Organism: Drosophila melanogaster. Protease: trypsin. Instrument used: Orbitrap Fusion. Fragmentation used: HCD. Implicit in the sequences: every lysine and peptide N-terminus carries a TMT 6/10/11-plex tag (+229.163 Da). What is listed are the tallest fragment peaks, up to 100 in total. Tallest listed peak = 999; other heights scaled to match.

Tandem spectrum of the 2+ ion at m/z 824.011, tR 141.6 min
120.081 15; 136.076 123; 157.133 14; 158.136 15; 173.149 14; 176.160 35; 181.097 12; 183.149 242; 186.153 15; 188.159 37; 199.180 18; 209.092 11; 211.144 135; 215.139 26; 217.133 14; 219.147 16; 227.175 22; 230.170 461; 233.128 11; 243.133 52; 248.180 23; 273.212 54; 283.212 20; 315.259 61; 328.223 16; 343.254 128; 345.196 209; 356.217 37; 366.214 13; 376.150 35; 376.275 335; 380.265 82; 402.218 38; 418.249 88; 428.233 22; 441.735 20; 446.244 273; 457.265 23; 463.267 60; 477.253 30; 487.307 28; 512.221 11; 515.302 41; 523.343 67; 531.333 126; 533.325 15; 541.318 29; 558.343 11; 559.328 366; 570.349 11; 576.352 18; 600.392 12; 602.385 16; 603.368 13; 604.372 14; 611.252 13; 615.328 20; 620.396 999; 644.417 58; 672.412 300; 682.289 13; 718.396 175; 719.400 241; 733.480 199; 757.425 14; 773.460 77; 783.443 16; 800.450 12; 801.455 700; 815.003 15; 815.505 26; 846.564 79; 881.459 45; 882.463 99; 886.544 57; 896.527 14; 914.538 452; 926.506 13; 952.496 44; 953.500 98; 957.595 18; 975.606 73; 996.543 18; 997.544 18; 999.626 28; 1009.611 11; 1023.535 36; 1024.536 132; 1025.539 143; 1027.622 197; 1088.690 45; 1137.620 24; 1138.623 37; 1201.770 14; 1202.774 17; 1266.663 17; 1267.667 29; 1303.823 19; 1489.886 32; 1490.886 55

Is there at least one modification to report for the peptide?
No, none.

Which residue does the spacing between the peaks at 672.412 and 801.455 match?
They sit 129.043 apart, and that matches glutamate (E) (residue mass 129.043).

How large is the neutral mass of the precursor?
Using (m/z − 1.00728) × 2, the mass is 1646.007 Da.

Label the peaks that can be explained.
y1 376.275, y2 523.343, y3 620.396, y4 733.480, y5 846.564, y6 975.606, y7 1088.690, y8 1201.770, b1 345.196, b2 446.244, b3 559.328, b4 672.412, b5 801.455, b6 914.538, b7 1027.622, y3-18 602.385, y3-17 603.368, y6-18 957.595, b2-18 428.233, b3-18 541.318, b5-18 783.443, b6-18 896.527, b7-18 1009.611, a2 418.249, a3 531.333, a4 644.417, a5 773.460, a6 886.544, a7 999.626, precursor-18^2+ 815.003, internal-LP-28 183.149, internal-LL-28 199.180, internal-LP 211.144, internal-TL 215.139, internal-LL 227.175, internal-LE 243.133, internal-TLL 328.223, internal-LLE 356.217, internal-TLLE 457.265, imm F 120.081, intact tag 230.170, precursor-18^2+ iso1 815.505, y8 iso1 1202.774

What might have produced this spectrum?
DTLLELLPFK
Chance of being right: 99%
Other candidates: -

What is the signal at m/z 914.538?
You are looking at b6 at m/z 914.538, which corresponds to the first 6 residues (DTLLEL), charge 1+.

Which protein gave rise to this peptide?
Sulfhydryl oxidase (Qsox2, Q9VD61), residues 203 to 212.

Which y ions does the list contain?
y1, y2, y3, y4, y5, y6, y7 and y8.

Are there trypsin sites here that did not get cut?
It has none.